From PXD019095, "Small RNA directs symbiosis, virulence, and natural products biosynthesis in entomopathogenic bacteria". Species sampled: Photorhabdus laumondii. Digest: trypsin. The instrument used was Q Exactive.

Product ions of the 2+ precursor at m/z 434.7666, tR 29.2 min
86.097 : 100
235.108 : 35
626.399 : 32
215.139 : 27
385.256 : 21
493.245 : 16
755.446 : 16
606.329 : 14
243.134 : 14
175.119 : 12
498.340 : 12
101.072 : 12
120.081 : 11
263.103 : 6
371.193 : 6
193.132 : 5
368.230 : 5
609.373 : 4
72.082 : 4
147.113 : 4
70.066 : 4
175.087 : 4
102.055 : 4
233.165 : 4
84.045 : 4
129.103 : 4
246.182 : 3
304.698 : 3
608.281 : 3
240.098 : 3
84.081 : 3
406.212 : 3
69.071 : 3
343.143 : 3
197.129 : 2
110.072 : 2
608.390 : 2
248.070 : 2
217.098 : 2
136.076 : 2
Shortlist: {"IEQLPLR": "99%"}
Molecular formula: C39H69N11O11; Monoisotopic mass: 867.5178 Da; Share of listed intensity explained: 65%; Backbone bonds with an ion: 5 of 6; Protein match: Diaminopimelate decarboxylase (lysA, A0A6L9JTP0); Residues: 332-338; Taxon: Photorhabdus laumondii; Measured neutral mass: 867.519 Da
Matched peaks: 86.097 is L/I immonium; 626.399 is y_5+; 215.139 is a_2+; 385.256 is y_3+; 755.446 is y_6+; 243.134 is b_2+; 175.119 is y_1+; 498.340 is y_4+; 101.072 is Q immonium; 371.193 is b_3+; 368.230 is y_3-NH3+; 609.373 is y_5-NH3+; 70.066 is P immonium; 102.055 is E immonium; 84.045 is E-H2O immonium